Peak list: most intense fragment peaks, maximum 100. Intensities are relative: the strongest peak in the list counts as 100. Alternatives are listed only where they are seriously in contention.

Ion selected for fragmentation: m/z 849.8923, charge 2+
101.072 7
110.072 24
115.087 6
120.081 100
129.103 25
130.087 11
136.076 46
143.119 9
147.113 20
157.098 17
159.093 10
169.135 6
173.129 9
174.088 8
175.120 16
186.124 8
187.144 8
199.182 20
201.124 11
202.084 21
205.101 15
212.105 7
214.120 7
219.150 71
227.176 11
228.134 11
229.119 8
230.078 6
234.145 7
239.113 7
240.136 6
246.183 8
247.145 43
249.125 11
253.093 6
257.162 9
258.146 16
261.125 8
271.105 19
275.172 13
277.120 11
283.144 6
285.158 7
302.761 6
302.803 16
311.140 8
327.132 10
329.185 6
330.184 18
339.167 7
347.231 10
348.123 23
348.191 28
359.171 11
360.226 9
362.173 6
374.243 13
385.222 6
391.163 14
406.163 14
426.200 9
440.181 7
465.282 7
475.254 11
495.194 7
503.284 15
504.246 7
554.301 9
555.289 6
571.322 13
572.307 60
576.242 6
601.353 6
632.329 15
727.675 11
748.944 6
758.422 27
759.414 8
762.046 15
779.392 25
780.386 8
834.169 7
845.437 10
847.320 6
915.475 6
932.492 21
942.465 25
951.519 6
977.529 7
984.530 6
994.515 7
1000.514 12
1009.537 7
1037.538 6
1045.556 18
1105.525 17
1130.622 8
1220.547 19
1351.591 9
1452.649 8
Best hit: VFTMDYYFEEVQK
Posterior probability: 0.99
Mods: none; Elemental formula: C80H111N15O24S; Precursor error: +3.1 ppm; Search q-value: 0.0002; Order taken from the database: V1-F2
Ion assignments: {"y1 +K": 147.11, "y2 +Q": 275.17, "y3 +V": 374.24, "y4 +E": 503.28, "y5 +E": 632.33, "y6 +F": 779.39, "y7 +Y": 942.47, "y8 +Y": 1105.53, "y9 +D": 1220.55, "y10 +M": 1351.59, "y11 +T": 1452.65, "b2 +VF": 247.15, "b3 +T": 348.19, "y1-H2O": 129.10, "y1-NH3": 130.09, "y2-H2O": 257.16, "y2-NH3": 258.15, "b3-H2O": 330.18, "b5-H2O": 576.24, "a2": 219.15, "internal TMD": 348.12, "internal FEE": 406.16, "internal YFE": 440.18, "internal FTMD": 495.19, "immonium Q": 101.07, "immonium F": 120.08, "immonium Y": 136.08}

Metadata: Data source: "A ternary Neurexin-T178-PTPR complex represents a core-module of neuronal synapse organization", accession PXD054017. The study's record names Mus musculus and Rattus norvegicus. The proteins were cleaved with trypsin. Fragmentation type: HCD.